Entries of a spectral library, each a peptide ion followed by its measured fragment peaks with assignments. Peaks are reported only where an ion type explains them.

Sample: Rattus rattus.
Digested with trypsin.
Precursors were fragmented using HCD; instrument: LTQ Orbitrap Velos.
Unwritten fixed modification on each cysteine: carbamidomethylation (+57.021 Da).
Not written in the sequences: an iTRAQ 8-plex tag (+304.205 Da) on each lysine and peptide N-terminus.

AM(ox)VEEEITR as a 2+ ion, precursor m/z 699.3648
mz:102.0550 ab:25 (imm. E)
mz:112.0869 ab:11 (imm. R-17)
mz:158.0924 ab:33 (y(1)-17)
mz:175.1190 ab:100 (y(1))
mz:259.1401 ab:37 (y(2)-17)
mz:276.1667 ab:17 (y(2))
mz:305.2093 ab:8 (cleaved tag)
mz:348.2525 ab:6 (a(1))
mz:358.1602 ab:9 (internal-VEE)
mz:370.1246 ab:14 (internal-EEE-18)
mz:372.2227 ab:7 (y(3)-17)
mz:376.2465 ab:43 (b(1))
mz:388.1357 ab:14 (internal-EEE)
mz:389.2505 ab:25 (y(3))
mz:459.2833 ab:24 (b(2)-64)
mz:518.2917 ab:22 (y(4))
mz:523.2810 ab:7 (b(2))
mz:629.3271 ab:6 (y(5)-18)
mz:647.3360 ab:17 (y(5))
mz:687.3986 ab:7 (b(4)-64)
mz:875.4429 ab:5 (y(7))
Confidence in the match: 99%

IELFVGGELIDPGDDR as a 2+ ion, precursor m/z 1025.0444
mz:112.0872 ab:3 (imm. R-17)
mz:155.0816 ab:3 (internal-PG)
mz:157.1079 ab:2 (y(1)-18)
mz:158.0923 ab:6 (y(1)-17)
mz:175.1189 ab:58 (y(1))
mz:215.1407 ab:1 (internal-EL-28)
mz:243.1340 ab:4 (internal-EL)
mz:244.0927 ab:3 (internal-GGE)
mz:270.1085 ab:9 (internal-DPG)
mz:273.1194 ab:8 (y(2)-17)
mz:290.1457 ab:86 (y(2))
mz:305.2086 ab:8 (cleaved tag)
mz:357.1755 ab:2 (internal-GGEL)
mz:385.1354 ab:15 (internal-DPGD)
mz:388.1472 ab:3 (y(3)-17)
mz:390.2984 ab:9 (a(1))
mz:405.1730 ab:3 (y(3))
mz:418.2934 ab:31 (b(1))
mz:519.3414 ab:7 (a(2))
mz:541.2358 ab:5 (y(5)-18)
mz:542.2204 ab:14 (y(5)-17)
mz:547.3356 ab:40 (b(2))
mz:559.2464 ab:100 (y(5))
mz:632.4252 ab:5 (a(3))
mz:660.4200 ab:16 (b(3))
mz:779.4921 ab:4 (a(4))
mz:807.4908 ab:7 (b(4))
Confidence in the match: 99%

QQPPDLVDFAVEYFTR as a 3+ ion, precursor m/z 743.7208
mz:101.0709 ab:4 (imm. Q)
mz:136.0757 ab:13 (imm. Y)
mz:143.1176 ab:6 (internal-AV-28)
mz:158.0924 ab:9 (y(1)-17)
mz:171.1129 ab:7 (internal-AV)
mz:175.1190 ab:26 (y(1))
mz:201.1235 ab:6 (internal-DL-28)
mz:213.0870 ab:20 (internal-PD)
mz:219.1127 ab:7 (internal-FA)
mz:229.1181 ab:11 (internal-DL)
mz:235.1077 ab:17 (internal-DF-28)
mz:249.1235 ab:5 (internal-FT)
mz:258.1561 ab:8 (y(2)-18)
mz:259.1402 ab:12 (y(2)-17)
mz:263.1027 ab:13 (internal-DF)
mz:265.1187 ab:7 (internal-EY-28)
mz:276.1666 ab:8 (y(2))
mz:293.1131 ab:5 (internal-EY)
mz:300.1552 ab:4 (internal-AVE)
mz:305.2094 ab:7 (cleaved tag)
mz:310.1396 ab:46 (internal-PPD)
mz:326.1709 ab:9 (internal-PDL)
mz:334.1398 ab:11 (internal-DFA)
mz:392.1819 ab:4 (internal-VEY)
mz:405.2729 ab:9 (a(1))
mz:406.2081 ab:8 (y(3)-17)
mz:423.2265 ab:17 (internal-PPDL)
mz:433.2679 ab:84 (b(1))
mz:522.2943 ab:5 (internal-PPDLV)
mz:533.3314 ab:20 (a(2))
mz:540.2661 ab:6 (internal-PDLVD)
mz:544.2990 ab:4 (b(2)-17)
mz:561.3262 ab:100 (b(2))
mz:569.2722 ab:4 (y(4)-17)
mz:586.2975 ab:29 (y(4))
mz:637.3190 ab:27 (internal-PPDLVD)
mz:697.3298 ab:4 (y(5)-18)
mz:715.3401 ab:20 (y(5))
mz:814.4088 ab:20 (y(6))
mz:853.4310 ab:5 (b(5)-17)
mz:870.4584 ab:30 (b(5))
mz:885.4464 ab:14 (y(7))
mz:983.5432 ab:10 (b(6))
mz:1032.5143 ab:11 (y(8))
mz:1147.5399 ab:8 (y(9))
mz:1197.6377 ab:4 (b(8))
Confidence in the match: 99%

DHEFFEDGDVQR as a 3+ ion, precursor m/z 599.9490
mz:101.0711 ab:2 (imm. Q)
mz:102.0550 ab:14 (imm. E)
mz:110.0714 ab:62 (imm. H)
mz:112.0871 ab:2 (imm. R-17)
mz:158.0926 ab:4 (y(1)-17)
mz:175.1190 ab:22 (y(1))
mz:228.1345 ab:4 (internal-VQ)
mz:249.1231 ab:8 (internal-EF-28)
mz:267.1087 ab:2 (internal-HE)
mz:270.1465 ab:6 (b(2)-18^2)
mz:277.1185 ab:4 (internal-EF)
mz:279.1516 ab:59 (b(2)^2)
mz:286.1512 ab:10 (y(2)-17)
mz:288.0826 ab:6 (internal-DGD)
mz:303.1778 ab:4 (y(2))
mz:334.6681 ab:4 (b(3)-18^2)
mz:343.6731 ab:34 (b(3)^2)
mz:385.2204 ab:2 (y(3)-17)
mz:402.2462 ab:31 (y(3))
mz:403.2444 ab:5 (y(3) 13C)
mz:417.1251 ab:2 (internal-EDGD)
mz:417.2070 ab:6 (b(4)^2)
mz:420.2367 ab:100 (b(1))
mz:517.2729 ab:2 (y(4))
mz:529.3010 ab:10 (a(2))
mz:539.2857 ab:3 (b(2)-18)
mz:557.2960 ab:23 (b(2))
mz:574.2940 ab:24 (y(5))
mz:658.3439 ab:3 (a(3))
mz:686.3395 ab:7 (b(3))
mz:689.3211 ab:10 (y(6))
mz:800.3547 ab:3 (y(7)-18)
mz:818.3639 ab:8 (y(7))
mz:965.4327 ab:7 (y(8))
mz:1112.5022 ab:3 (y(9))
Confidence in the match: 99%

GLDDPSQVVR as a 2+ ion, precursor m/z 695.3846
mz:101.0710 ab:47 (imm. Q)
mz:112.0869 ab:9 (imm. R-17)
mz:158.0924 ab:28 (y(1)-17)
mz:175.1190 ab:100 (y(1))
mz:257.1610 ab:26 (y(2)-17)
mz:274.1874 ab:13 (y(2))
mz:295.1401 ab:76 (internal-PSQ-18)
mz:297.1564 ab:6 (internal-SQV-18)
mz:313.1507 ab:95 (internal-PSQ)
mz:315.1664 ab:19 (internal-SQV)
mz:356.2277 ab:6 (y(3)-17)
mz:362.2308 ab:42 (b(1))
mz:373.2565 ab:8 (y(3))
mz:412.2191 ab:41 (internal-PSQV)
mz:447.3196 ab:9 (a(2))
mz:475.3141 ab:8 (b(2))
mz:484.2885 ab:6 (y(4)-17)
mz:501.3144 ab:6 (y(4))
mz:590.3414 ab:24 (b(3))
mz:667.3873 ab:10 (y(6)-18)
mz:668.3763 ab:8 (y(6)-17)
mz:685.3993 ab:84 (y(6))
mz:705.3696 ab:37 (b(4))
Confidence in the match: 99%

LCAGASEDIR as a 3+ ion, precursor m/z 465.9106
mz:102.0550 ab:14 (imm. E)
mz:133.0431 ab:46 (imm. C(cam))
mz:158.0922 ab:11 (y(1)-17)
mz:175.1190 ab:39 (y(1))
mz:271.1763 ab:9 (y(2)-17)
mz:288.2032 ab:100 (y(2))
mz:305.2098 ab:16 (cleaved tag)
mz:332.1088 ab:8 (internal-SED)
mz:390.2959 ab:8 (a(1))
mz:403.2305 ab:10 (y(3))
mz:418.2938 ab:51 (b(1))
mz:550.3344 ab:6 (a(2))
mz:578.3268 ab:8 (b(2))
mz:601.2879 ab:5 (y(5)-18)
mz:619.3040 ab:13 (y(5))
mz:706.3786 ab:5 (b(4))
mz:729.3541 ab:7 (y(7)-18)
mz:747.3668 ab:13 (y(7))
mz:818.3981 ab:6 (y(8))
Confidence in the match: 99%